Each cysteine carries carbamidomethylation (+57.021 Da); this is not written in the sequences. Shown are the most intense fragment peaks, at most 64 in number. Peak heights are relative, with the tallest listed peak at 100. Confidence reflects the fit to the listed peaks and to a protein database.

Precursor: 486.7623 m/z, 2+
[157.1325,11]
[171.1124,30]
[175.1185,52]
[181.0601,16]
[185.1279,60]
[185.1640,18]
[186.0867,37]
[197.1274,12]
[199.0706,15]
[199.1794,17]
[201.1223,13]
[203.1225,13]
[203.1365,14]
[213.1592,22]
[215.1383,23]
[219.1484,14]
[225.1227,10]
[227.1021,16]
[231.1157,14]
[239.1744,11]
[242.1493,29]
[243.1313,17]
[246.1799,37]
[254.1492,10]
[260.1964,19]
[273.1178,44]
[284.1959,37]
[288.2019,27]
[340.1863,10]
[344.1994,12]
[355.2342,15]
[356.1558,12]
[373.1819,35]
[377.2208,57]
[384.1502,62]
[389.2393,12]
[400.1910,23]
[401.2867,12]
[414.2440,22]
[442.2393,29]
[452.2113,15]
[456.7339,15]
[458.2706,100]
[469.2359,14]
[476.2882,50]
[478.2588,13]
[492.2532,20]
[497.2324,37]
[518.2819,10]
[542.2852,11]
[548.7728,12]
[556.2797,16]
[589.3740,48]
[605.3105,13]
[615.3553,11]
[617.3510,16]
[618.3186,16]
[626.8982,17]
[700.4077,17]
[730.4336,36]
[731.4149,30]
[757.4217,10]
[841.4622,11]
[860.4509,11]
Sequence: [-17.0265]-QSGQLVMVK (confidence 0.99)
Formula: C42H73N11O13S | Calculated mass: 971.5110 Da | From protein: HMG-Y-related protein A (LOC107765117, A0A1S3XHP5) | Location: 76-84 | Order not shown by the fragments: Q1-S2, G3-Q4, V8-K9
Labelled peaks:
246.1799	y2
377.2208	y3
476.2882	y4
589.3740	y5
199.0706	b2
384.1502	b4
497.2324	b5
700.4077	y6-NH3
757.4217	y7-NH3
181.0601	b2-H2O
356.1558	a4
469.2359	a5
273.1178	internal SGQ
344.1994	internal LVM

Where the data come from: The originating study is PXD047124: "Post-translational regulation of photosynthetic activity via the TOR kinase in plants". Sampled organism(s): Nicotiana benthamiana. Sample details: material: leaf. Digested with trypsin. Instrument = Q Exactive; fragmentation = HCD.